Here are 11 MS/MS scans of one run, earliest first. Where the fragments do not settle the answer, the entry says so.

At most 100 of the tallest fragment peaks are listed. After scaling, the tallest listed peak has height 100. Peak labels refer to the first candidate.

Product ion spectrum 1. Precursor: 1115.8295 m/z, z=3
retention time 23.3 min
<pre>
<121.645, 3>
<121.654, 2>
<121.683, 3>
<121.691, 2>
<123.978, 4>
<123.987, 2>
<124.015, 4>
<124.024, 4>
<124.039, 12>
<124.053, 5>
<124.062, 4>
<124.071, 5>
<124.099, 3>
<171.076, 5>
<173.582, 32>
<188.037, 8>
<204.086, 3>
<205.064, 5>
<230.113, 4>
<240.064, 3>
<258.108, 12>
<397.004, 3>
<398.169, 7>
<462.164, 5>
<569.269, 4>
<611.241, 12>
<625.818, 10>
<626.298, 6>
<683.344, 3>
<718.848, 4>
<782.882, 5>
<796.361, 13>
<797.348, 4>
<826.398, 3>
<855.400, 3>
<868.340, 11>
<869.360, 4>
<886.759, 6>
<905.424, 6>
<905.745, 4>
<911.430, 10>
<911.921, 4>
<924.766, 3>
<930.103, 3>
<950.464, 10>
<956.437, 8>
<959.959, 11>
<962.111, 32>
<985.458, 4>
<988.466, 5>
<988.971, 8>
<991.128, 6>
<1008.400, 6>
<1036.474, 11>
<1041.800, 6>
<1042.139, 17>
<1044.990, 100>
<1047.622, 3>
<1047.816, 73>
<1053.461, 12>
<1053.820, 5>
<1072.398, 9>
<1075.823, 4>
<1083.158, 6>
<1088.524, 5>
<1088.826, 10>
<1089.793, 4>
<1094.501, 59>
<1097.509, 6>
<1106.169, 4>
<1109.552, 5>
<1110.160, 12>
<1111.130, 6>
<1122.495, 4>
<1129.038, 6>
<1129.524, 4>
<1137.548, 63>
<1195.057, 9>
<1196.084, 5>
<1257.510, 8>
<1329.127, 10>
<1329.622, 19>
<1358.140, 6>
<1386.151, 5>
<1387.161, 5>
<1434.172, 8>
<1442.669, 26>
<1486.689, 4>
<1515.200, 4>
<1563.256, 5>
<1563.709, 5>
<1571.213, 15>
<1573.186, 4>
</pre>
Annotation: {"b2+": 205.064, "int. P(ox)GS": 258.108, "b5-CH4SO+": 398.169, "b5+": 462.164, "int. PGNDGK": 569.269, "y13++": 625.818, "y7+": 683.344, "y15++": 718.848, "y16++": 782.882, "y17++": 826.398, "y19++": 911.430, "y10+": 950.464, "y20++": 959.959, "y21++": 988.466, "y21++ M+1": 988.971, "b12-CH4SO+": 1008.400, "y22-NH3++": 1036.474, "y22++": 1044.990, "y34+++": 1047.816, "b12+": 1072.398, "precursor-CH4SO+++": 1094.501, "precursor-NH3+++": 1110.160, "y24-NH3++": 1129.038, "y24++": 1137.548, "y25++": 1195.057, "b14+": 1257.510, "y28++": 1329.127, "y28++ M+1": 1329.622, "y30++": 1386.151, "y31-NH3++": 1434.172, "y31++": 1442.669, "y34++": 1571.213}
Rank 1: GM(ox)P(ox)GSP(ox)GGPGNDGKP(ox)GPP(ox)GSQGESGRP(ox)GPP(ox)GPSGPR - 25%

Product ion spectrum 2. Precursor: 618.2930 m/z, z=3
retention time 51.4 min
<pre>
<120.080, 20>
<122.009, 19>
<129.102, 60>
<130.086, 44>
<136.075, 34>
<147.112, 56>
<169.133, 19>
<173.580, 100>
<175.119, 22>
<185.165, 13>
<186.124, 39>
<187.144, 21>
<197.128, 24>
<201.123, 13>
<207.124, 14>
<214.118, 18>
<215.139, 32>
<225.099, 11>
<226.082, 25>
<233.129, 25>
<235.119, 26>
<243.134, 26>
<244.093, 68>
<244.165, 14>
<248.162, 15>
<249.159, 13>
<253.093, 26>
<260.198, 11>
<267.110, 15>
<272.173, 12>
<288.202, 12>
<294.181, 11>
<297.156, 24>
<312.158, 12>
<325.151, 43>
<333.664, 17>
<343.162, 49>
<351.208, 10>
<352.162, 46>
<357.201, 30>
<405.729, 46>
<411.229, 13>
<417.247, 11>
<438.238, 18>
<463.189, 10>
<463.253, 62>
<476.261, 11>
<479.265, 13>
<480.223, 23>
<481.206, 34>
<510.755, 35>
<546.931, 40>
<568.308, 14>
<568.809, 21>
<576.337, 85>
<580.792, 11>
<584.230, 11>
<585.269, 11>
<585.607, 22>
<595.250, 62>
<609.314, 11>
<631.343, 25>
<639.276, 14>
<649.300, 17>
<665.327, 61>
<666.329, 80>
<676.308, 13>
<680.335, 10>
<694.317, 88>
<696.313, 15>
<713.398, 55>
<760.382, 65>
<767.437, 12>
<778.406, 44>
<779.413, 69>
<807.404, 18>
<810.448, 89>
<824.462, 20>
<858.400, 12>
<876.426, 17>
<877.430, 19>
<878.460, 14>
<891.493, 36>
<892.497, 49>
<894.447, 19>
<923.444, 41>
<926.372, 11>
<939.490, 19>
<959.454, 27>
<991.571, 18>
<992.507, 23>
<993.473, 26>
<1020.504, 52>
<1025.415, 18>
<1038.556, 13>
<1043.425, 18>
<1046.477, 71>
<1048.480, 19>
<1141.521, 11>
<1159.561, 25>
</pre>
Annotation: {"y1-H2O+": 129.102, "y1-NH3+": 130.086, "y1+": 147.112, "y2+": 248.162, "int. ENV-H2O": 325.151, "int. ENV": 343.162, "b3+": 352.162, "y7++": 357.201, "y8++": 405.729, "b4-H2O+": 463.189, "y5+": 463.253, "int. PHLGA": 476.261, "y9++": 480.223, "b4+": 481.206, "y15+++": 546.931, "y6+": 576.337, "b5+": 595.250, "b11++": 639.276, "b6-H2O+": 676.308, "b6+": 694.317, "y7+": 713.398, "b7+": 807.404, "y8+": 810.448, "b8-H2O+": 876.426, "b8-H2O+ M+1": 877.430, "y9+": 959.454, "b9-H2O+": 1025.415, "b9+": 1043.425, "y10+": 1046.477, "y11+": 1159.561}
Rank 1: VDHENVISC(mmts)PHLGASTK - 99%
Theoretical neutral mass: 1851.8608 Da | Bond coverage: 13 of 16 | Termini: one end was not made by the enzyme

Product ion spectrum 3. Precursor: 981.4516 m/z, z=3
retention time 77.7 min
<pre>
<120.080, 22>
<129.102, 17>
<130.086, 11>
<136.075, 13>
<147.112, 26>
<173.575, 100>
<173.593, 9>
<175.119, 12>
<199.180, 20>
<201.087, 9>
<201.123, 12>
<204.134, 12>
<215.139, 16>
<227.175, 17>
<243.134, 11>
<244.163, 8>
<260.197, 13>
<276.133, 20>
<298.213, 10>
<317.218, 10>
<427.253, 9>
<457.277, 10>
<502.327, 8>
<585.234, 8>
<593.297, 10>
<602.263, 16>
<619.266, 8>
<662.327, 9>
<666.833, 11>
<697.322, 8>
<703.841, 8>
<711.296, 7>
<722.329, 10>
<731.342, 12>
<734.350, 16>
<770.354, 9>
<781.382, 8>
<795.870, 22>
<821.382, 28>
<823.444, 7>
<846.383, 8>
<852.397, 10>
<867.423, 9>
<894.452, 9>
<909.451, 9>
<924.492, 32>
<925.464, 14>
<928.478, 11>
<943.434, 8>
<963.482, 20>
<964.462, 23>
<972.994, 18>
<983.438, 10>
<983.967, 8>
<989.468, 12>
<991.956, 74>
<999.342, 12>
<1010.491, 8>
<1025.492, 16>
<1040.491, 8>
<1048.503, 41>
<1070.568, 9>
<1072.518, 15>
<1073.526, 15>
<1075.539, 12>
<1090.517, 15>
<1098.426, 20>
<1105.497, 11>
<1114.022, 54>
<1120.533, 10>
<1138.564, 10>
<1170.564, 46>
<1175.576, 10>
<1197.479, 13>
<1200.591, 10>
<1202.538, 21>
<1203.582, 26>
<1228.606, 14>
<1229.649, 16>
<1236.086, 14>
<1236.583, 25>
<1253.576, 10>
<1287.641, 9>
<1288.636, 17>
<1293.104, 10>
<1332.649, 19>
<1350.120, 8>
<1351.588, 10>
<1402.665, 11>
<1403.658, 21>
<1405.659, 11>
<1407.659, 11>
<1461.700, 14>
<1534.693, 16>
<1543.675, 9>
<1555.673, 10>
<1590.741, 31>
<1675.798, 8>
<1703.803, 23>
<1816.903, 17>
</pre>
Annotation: {"immonium Y": 136.075, "y1+": 175.119, "a2+": 215.139, "b2+": 243.134, "b5-NH3+": 585.234, "b5+": 602.263, "y6+": 711.296, "b7+": 846.383, "y17++": 943.434, "y18-NH3++": 983.438, "y18++": 991.956, "y19++": 1048.503, "y20-NH3++": 1105.497, "y20++": 1114.022, "y21++": 1170.564, "y11+": 1202.538, "y22++": 1236.086, "y22++ M+1": 1236.583, "y23++": 1293.104, "y24++": 1350.120, "y25-H2O++": 1405.659}
Rank 1: LENNMLMLPSVRPEDAGTYVC(mmts)TATNR with an M+1 precursor - 85%
Theoretical neutral mass: 2940.3602 Da | Bond coverage: 11 of 25

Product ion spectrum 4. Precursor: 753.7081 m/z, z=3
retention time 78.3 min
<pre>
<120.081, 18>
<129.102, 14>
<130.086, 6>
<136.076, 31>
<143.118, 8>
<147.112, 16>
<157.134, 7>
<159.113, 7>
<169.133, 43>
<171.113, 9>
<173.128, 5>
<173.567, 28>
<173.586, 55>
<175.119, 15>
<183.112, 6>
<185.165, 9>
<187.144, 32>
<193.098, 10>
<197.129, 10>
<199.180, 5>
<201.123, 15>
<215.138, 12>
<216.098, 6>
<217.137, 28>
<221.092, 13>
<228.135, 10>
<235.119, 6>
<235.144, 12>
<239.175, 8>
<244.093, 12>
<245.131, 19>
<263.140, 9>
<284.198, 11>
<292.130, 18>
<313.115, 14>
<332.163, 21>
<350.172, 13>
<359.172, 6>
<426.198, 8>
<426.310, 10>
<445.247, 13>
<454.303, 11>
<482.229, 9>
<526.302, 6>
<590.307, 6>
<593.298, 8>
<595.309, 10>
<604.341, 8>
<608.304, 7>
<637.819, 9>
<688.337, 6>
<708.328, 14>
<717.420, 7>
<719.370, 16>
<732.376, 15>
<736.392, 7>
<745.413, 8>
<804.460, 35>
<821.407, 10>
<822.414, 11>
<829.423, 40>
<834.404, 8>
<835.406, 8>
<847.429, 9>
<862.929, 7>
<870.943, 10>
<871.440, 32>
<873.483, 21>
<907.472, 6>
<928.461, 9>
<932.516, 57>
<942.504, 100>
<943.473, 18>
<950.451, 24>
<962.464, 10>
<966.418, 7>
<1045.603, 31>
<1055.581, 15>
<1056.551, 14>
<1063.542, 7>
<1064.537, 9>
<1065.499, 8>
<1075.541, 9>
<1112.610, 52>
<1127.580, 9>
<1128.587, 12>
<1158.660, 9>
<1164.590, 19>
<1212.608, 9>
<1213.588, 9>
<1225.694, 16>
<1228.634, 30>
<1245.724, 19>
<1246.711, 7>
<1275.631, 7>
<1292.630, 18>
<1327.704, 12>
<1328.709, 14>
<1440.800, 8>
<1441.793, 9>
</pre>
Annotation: {"immonium F": 120.081, "immonium Y": 136.076, "y1+": 175.119, "a2+": 193.098, "b2+": 221.092, "b3+": 292.130, "y6+": 719.370, "y14++": 822.414, "y7+": 834.404, "y7+ M+1": 835.406, "y15++": 870.943, "y8+": 962.464, "y9+": 1075.541, "y10+": 1212.608}
Rank 1: GYALNPVANFHLQN(deam)GAVMWR - 90%
Theoretical neutral mass: 2258.1055 Da | Bond coverage: 10 of 19

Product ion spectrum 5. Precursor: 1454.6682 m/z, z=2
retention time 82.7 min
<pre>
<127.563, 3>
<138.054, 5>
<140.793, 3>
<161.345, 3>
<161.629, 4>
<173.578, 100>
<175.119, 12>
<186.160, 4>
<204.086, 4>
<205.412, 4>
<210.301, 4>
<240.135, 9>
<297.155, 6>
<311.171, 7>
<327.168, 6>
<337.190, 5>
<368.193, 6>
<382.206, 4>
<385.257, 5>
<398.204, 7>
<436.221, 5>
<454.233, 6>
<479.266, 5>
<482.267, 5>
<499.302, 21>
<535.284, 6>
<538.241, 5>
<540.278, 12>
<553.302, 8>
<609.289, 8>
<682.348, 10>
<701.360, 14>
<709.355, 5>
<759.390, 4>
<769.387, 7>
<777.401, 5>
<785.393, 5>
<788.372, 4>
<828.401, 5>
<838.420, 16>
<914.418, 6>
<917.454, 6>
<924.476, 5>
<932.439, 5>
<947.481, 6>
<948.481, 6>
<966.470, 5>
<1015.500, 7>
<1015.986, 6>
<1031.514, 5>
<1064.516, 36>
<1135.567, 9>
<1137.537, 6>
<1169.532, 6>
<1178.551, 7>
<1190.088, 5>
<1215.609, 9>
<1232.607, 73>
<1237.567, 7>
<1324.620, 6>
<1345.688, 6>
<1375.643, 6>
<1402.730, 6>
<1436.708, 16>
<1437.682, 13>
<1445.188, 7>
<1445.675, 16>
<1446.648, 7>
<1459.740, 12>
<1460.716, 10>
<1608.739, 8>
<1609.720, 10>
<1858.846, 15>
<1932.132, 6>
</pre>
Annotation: {"y1+": 175.119, "y3+": 385.257, "b5-H2O+": 454.233, "y4-NH3+": 482.267, "y4+": 499.302, "b6-H2O+": 553.302, "b7-H2O+": 682.348, "y6+": 701.360, "b8-H2O+": 769.387, "y7+": 838.420, "b9-H2O+": 932.439, "b10-H2O+": 1031.514, "y9+": 1064.516, "y10+": 1135.567, "y11+": 1232.607, "y12+": 1345.688, "y13+": 1402.730, "precursor-H2O++": 1445.188, "precursor-NH3++": 1445.675, "y14+": 1459.740, "y15+": 1608.739, "y17+": 1858.846}
Rank 1: ELGATVESYVSYC(mmts)GGLPAPEHSDNPLR with an M+1 precursor - 99%
Theoretical neutral mass: 2906.3215 Da | Bond coverage: 13 of 26

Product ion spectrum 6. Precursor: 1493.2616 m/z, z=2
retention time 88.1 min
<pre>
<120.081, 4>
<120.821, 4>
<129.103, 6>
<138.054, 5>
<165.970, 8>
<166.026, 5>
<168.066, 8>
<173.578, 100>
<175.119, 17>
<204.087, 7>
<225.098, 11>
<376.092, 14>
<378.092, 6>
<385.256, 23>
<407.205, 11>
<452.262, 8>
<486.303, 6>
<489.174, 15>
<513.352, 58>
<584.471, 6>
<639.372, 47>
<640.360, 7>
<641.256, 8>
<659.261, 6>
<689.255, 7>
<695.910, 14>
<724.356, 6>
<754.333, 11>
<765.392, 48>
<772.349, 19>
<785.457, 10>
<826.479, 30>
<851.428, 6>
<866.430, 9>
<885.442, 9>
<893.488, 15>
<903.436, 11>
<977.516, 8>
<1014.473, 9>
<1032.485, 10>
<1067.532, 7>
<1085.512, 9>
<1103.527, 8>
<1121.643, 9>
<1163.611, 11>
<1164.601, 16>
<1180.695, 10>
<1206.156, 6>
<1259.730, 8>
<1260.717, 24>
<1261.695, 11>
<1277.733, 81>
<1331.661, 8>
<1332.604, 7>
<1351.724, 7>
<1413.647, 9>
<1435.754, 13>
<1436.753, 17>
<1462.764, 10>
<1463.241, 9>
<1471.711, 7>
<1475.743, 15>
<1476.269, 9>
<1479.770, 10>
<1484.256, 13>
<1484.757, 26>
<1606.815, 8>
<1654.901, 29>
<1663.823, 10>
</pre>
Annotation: {"y1+": 175.119, "y3+": 385.256, "int. PPTR": 452.262, "y4+": 513.352, "b8-H2O+": 659.261, "b9-H2O+": 772.349, "y7+": 826.479, "b10-H2O+": 885.442, "b10+": 903.436, "y17++": 977.516, "b11-H2O+": 1014.473, "b11+": 1032.485, "b12-H2O+": 1085.512, "b12+": 1103.527, "y10+": 1180.695, "y11-H2O+": 1259.730, "y11-NH3+": 1260.717, "y11+": 1277.733, "y27++": 1435.754, "precursor-H2O++": 1484.256, "precursor-NH3++": 1484.757, "y14+": 1654.901}
Rank 1: DGSASGTTLLEALDC(triox)ILPPTRPTDKPLR - 40%

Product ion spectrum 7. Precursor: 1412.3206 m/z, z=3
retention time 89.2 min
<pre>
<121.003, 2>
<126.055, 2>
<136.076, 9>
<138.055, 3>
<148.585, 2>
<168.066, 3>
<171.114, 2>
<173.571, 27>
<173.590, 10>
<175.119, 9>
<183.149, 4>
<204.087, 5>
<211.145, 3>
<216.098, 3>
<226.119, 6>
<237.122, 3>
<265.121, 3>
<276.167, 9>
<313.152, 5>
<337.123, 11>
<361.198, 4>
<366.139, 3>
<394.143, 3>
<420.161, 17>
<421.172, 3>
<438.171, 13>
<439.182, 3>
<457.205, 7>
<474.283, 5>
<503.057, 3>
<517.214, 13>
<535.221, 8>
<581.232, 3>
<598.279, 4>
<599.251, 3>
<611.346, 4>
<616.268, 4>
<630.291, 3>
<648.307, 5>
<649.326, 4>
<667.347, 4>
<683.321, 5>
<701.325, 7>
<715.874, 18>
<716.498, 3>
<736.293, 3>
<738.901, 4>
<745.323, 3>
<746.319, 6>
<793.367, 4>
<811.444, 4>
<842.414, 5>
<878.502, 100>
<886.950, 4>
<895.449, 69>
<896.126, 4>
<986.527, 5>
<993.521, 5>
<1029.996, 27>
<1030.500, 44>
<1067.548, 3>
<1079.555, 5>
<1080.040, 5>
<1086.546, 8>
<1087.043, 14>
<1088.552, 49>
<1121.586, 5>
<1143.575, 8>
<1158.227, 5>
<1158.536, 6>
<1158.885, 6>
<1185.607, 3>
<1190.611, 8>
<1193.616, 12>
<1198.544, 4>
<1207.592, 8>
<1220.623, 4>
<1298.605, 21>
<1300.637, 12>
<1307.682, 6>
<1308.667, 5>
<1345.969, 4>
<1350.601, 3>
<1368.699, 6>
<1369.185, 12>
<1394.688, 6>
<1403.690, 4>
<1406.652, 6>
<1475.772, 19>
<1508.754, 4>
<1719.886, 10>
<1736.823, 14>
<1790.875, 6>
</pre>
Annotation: {"y1+": 175.119, "int. TGG": 216.098, "y2+": 276.167, "int. PSQ": 313.152, "b7-NH3+": 599.251, "b7+": 616.268, "y13++": 715.874, "b8-H2O+": 745.323, "b8-NH3+": 746.319, "y16++": 895.449, "y9+": 986.527, "y19++": 1029.996, "y19++ M+1": 1030.500, "y20++": 1086.546, "y20++ M+1": 1087.043, "y22++": 1207.592, "y23++": 1300.637, "y24++": 1369.185, "precursor-NH3+++": 1406.652, "y30++": 1736.823}
Rank 1: SNTGGQAFPQC(mmts)VFDHWQ(deam)ILPGDPFDNSSRPSQVVAETR - 35%; or SNTGGQAFPQC(mmts)VFDHWQILPGDPFDNSSRPSQVVAETR with an M+1 precursor - 5%
The extra dalton could be deamidation or an isotope peak.

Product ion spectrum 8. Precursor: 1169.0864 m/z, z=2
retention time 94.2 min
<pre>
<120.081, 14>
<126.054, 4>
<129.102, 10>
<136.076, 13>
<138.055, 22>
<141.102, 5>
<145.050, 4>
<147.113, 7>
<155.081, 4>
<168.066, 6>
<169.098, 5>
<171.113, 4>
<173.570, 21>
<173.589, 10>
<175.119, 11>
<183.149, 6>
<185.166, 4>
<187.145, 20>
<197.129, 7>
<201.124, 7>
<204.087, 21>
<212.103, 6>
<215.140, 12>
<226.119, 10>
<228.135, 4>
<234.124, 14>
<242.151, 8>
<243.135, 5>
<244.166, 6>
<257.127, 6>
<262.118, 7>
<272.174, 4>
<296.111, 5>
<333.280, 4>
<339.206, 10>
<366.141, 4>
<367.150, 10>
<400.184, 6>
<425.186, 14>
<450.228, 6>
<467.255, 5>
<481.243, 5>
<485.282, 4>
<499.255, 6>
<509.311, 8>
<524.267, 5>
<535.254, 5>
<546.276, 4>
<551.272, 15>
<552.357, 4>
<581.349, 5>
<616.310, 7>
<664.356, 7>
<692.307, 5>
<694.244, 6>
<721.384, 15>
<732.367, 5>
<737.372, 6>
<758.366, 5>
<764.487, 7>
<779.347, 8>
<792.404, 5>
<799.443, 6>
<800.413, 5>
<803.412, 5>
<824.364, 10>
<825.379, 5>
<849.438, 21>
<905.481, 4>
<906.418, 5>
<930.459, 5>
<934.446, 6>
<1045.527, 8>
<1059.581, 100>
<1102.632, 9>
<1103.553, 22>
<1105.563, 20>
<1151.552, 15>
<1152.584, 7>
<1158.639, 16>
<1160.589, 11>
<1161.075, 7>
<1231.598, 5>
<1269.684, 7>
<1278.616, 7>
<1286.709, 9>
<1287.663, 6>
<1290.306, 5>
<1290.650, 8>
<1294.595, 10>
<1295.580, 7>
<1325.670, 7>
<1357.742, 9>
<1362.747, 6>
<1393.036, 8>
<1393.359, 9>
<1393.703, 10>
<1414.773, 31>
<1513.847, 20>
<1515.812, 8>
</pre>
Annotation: {"immonium F": 120.081, "y1-H2O+": 129.102, "immonium Y": 136.076, "y1+": 147.113, "int. GI": 171.113, "int. VP": 197.129, "int. QV": 228.135, "a2+": 234.124, "int. LGA": 242.151, "int. GAQ": 257.127, "b2+": 262.118, "y2+": 296.111, "int. PLGA": 339.206, "y3+": 367.150, "b3+": 425.186, "int. PLGAGI": 509.311, "y5+": 551.272, "y6+": 664.356, "b7-NH3+": 694.244, "y7+": 721.384, "y8+": 792.404, "b8+": 824.364, "y9+": 849.438, "b9-NH3+": 906.418, "y11+": 1059.581, "y23-NH3++": 1103.553, "y12+": 1158.639, "precursor-NH3++": 1160.589, "y13-NH3+": 1269.684, "b13+": 1278.616, "y13+": 1286.709, "y14+": 1357.742, "y15+": 1414.773, "y16+": 1513.847}
Rank 1: NFYGGN(deam)GIVGAQVPLGAGIALAC(mmts)K - 90%
Theoretical neutral mass: 2336.1657 Da | Bond coverage: 16 of 23

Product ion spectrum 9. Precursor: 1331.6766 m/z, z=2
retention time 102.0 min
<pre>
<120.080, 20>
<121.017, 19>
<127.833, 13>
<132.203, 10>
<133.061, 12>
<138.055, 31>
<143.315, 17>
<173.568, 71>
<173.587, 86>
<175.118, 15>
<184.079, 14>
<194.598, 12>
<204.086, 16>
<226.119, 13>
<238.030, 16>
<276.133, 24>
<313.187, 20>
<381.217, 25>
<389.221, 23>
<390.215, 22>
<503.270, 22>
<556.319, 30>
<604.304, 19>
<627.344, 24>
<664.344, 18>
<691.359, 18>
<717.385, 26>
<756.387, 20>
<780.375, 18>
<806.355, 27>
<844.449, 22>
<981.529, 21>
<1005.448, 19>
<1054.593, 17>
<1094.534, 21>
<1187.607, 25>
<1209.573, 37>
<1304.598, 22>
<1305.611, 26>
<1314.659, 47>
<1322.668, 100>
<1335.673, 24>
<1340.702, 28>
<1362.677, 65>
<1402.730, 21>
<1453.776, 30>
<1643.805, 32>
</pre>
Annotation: {"immonium F": 120.080, "b2+": 276.133, "y3+": 381.217, "b3+": 389.221, "b5-NH3+": 556.319, "b6-NH3+": 627.344, "b7-NH3+": 756.387, "b8+": 844.449, "b10+": 1094.534, "b11+": 1209.573, "b12-NH3+": 1305.611, "b12+": 1322.668, "y13+": 1340.702, "y14+": 1453.776}
Rank 1: QFLLAAEAIDDIPFGITSNSGVFSK and a sodium ion in place of a proton (+21.982 Da), position not fixed by the fragments - 40%

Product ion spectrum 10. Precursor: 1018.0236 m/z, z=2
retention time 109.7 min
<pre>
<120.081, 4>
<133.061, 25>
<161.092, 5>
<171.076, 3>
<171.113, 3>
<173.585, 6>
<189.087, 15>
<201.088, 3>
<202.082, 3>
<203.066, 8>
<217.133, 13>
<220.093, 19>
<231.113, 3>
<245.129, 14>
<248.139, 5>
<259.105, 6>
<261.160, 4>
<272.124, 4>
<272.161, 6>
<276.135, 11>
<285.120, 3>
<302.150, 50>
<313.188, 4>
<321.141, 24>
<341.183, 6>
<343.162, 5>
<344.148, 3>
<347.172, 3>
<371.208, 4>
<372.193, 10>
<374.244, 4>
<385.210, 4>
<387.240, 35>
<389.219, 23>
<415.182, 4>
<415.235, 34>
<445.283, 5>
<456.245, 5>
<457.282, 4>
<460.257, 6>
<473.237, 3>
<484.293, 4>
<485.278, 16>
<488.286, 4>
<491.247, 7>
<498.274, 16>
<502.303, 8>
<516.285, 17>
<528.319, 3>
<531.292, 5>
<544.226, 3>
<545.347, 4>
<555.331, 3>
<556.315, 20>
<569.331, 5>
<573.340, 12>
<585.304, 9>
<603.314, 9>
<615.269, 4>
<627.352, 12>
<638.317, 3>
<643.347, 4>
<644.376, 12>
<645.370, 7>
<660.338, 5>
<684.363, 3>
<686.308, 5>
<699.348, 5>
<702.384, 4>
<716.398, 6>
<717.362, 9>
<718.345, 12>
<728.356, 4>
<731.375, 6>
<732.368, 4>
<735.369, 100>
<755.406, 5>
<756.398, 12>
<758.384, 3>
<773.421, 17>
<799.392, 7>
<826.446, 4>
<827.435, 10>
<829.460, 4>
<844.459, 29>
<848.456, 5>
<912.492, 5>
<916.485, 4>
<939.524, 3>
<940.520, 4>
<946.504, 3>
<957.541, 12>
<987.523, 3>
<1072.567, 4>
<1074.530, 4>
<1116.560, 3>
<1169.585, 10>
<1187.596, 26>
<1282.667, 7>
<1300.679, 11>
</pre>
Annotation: {"immonium F": 120.081, "y1+": 133.061, "int. TS-CO": 161.092, "int. TS-H2O": 171.076, "int. GI": 171.113, "int. TS": 189.087, "int. AE": 201.088, "y2-H2O+": 202.082, "y2-NH3+": 203.066, "int. PF-CO": 217.133, "y2+": 220.093, "int. PF": 245.129, "a2+": 248.139, "b2-NH3+": 259.105, "int. FL": 261.160, "int. AAE": 272.124, "int. GIT": 272.161, "b2+": 276.135, "int. PFG": 302.150, "y3+": 321.141, "int. AAEA": 343.162, "int. IDD": 344.148, "b3-H2O+": 371.208, "b3-NH3+": 372.193, "int. FLL": 374.244, "int. LAAE": 385.210, "b3+": 389.219, "int. AIDD": 415.182, "int. IPFG": 415.235, "int. FLLA": 445.283, "y5-H2O+": 473.237, "b4-H2O+": 484.293, "b4-NH3+": 485.278, "y5+": 491.247, "b4+": 502.303, "int. PFGIT": 516.285, "a5+": 545.347, "b5-H2O+": 555.331, "b5-NH3+": 556.315, "b5+": 573.340, "int. PFGITS": 603.314, "b6-NH3+": 627.352, "y6+": 638.317, "b6+": 644.376, "y7-H2O+": 717.362, "y7-NH3+": 718.345, "y7+": 735.369, "b7-H2O+": 755.406, "b7-NH3+": 756.398, "b7+": 773.421, "b8-H2O+": 826.446, "b8-NH3+": 827.435, "b8+": 844.459, "y8+": 848.456, "b9-H2O+": 939.524, "b9-NH3+": 940.520, "b9+": 957.541, "b10+": 1072.567, "b11-H2O+": 1169.585, "b11+": 1187.596, "b12-H2O+": 1282.667, "b12+": 1300.679}
Rank 1: QFLLAAEAIDDIPFGITSN - 99%
Theoretical neutral mass: 2034.0310 Da | Bond coverage: 16 of 18 | Termini: one end was not made by the enzyme

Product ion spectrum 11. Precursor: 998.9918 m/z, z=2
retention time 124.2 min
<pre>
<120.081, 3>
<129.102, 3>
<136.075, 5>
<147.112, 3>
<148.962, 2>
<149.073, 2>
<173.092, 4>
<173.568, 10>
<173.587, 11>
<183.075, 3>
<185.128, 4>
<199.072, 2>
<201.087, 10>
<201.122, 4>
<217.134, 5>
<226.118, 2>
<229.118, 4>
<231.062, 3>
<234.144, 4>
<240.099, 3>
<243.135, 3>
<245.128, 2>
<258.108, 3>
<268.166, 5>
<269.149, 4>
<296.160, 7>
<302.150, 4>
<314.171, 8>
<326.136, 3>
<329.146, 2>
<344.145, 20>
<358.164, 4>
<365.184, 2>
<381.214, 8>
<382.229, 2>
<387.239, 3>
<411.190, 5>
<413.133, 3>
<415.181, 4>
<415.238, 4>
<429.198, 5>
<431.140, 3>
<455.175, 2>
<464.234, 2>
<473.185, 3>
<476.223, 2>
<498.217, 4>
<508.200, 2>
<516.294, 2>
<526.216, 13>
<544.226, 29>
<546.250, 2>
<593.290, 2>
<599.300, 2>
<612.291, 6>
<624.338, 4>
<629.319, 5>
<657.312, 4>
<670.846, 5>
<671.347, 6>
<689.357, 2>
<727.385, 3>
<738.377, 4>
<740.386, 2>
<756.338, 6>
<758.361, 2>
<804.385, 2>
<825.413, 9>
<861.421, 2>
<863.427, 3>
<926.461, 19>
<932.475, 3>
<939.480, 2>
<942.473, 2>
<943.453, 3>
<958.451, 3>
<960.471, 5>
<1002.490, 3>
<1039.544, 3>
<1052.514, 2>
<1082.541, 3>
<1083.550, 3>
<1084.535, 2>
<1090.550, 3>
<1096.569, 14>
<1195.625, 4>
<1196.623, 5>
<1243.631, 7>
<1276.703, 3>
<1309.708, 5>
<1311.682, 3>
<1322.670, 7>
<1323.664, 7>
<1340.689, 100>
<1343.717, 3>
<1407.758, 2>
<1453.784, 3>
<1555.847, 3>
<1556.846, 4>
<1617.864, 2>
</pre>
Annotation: {"immonium F": 120.081, "y1-H2O+": 129.102, "y1+": 147.112, "a2+": 173.092, "b2-H2O+": 183.075, "int. AI": 185.128, "b2+": 201.087, "int. ID-CO": 201.122, "int. PF-CO": 217.134, "int. ID": 229.118, "int. DD": 231.062, "y2+": 234.144, "int. PF": 245.128, "b3-H2O+": 296.160, "int. PFG": 302.150, "b3+": 314.171, "int. IDD": 344.145, "y3+": 381.214, "b4-H2O+": 411.190, "int. AIDD": 415.181, "int. IPFG": 415.238, "b4+": 429.198, "b5-H2O+": 526.216, "b5+": 544.226, "y6+": 624.338, "a6+": 629.319, "b6+": 657.312, "y13++": 670.846, "y13++ M+1": 671.347, "y14++": 727.385, "y7+": 738.377, "y8+": 825.413, "y9+": 926.461, "b9+": 958.451, "y10+": 1039.544, "y11+": 1096.569, "y12+": 1243.631, "y13-H2O+": 1322.670, "y13-NH3+": 1323.664, "y13+": 1340.689, "y14+": 1453.784}
Rank 1: EAIDDIPFGITSNSGVFSK - 99%
Theoretical neutral mass: 1995.9789 Da | Bond coverage: 15 of 18 | Termini: one end was not made by the enzyme

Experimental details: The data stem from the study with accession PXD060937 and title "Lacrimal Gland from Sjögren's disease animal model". The sample originates from Mus musculus. The study compares the lacrimal gland proteome of a mouse model of Sjögren's disease and aqueous-deficient dry eye with wild-type control mice. Lacrimal glands from 38-week-old male NOD-derived NOR/LtJ mice and age- and sex-matched BALB/c controls were analysed by label-free quantitative proteomics. Lacrimal glands lysed in 8 M urea buffer, sonicated; 200 µg protein digested with trypsin/Lys-C on S-Trap; nanoLC (C18, 120 min gradient) on Orbitrap Fusion, DDA top-20 HCD, label-free quantitation. The sample: material: lacrimal gland; strain: BALB/c; health: healthy control; time: 38 weeks of age; extract: urea lysate, S-Trap tryptic digest. The sample was digested using trypsin. Peptides were fragmented with HCD and the spectra were recorded on Orbitrap Fusion ETD.